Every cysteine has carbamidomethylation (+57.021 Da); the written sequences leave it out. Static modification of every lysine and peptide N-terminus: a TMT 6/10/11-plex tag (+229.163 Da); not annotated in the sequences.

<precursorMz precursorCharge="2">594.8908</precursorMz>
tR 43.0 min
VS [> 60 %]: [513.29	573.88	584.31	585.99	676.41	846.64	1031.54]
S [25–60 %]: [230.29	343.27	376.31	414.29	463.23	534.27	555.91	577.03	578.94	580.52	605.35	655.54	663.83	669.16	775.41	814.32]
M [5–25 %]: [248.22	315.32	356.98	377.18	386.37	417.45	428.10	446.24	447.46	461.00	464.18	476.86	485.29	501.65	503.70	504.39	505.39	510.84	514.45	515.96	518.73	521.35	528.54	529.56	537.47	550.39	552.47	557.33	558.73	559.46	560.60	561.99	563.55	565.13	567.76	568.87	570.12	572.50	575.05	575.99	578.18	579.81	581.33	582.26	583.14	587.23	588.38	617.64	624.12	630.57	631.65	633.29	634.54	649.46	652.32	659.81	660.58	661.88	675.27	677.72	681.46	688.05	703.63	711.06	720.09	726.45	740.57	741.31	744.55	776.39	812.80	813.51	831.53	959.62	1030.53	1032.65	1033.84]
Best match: IAVAAASK (99%)
Modifications: only the fixed ones | Chemical formula: C48[13C]8H99N11[15N]2O14 | Intensity explained: 44% | Bonds covered: 7 of 7 | Order not shown by the fragments: none
Annotated peaks: 315.32 (a1+) | 343.27 (b1+) | 376.31 (y1+) | 377.18 (y1+ iso1) | 386.37 (a2+) | 414.29 (b2+) | 446.24 (y2-NH3+) | 463.23 (y2+) | 464.18 (y2+ iso1) | 485.29 (a3+) | 513.29 (b3+) | 514.45 (b3+ iso1) | 534.27 (y3+) | 584.31 (b4+) | 585.99 (parent-H2O++) | 588.38 (y4-NH3+) | 605.35 (y4+) | 655.54 (b5+) | 676.41 (y5+) | 726.45 (b6+) | 775.41 (y6+) | 776.39 (y6+ iso1) | 813.51 (b7+) | 846.64 (y7+)

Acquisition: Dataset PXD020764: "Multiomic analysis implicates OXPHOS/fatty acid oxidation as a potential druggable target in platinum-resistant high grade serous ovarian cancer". The specimen is from Homo sapiens. Recorded for this sample: material: cells; health: high grade serous ovarian cancer; extract: acetyl-lysine peptide enrichment (acetylome); multiplexed conditions: cell line pairs (platinum-sensitive and resistant), carboplatin 8 h, 24 h or vehicle, plus bridge channel. Cleavage enzyme: trypsin. Acquisition: CID on Orbitrap Fusion. Expect fragment mass errors of up to 0.5 m/z.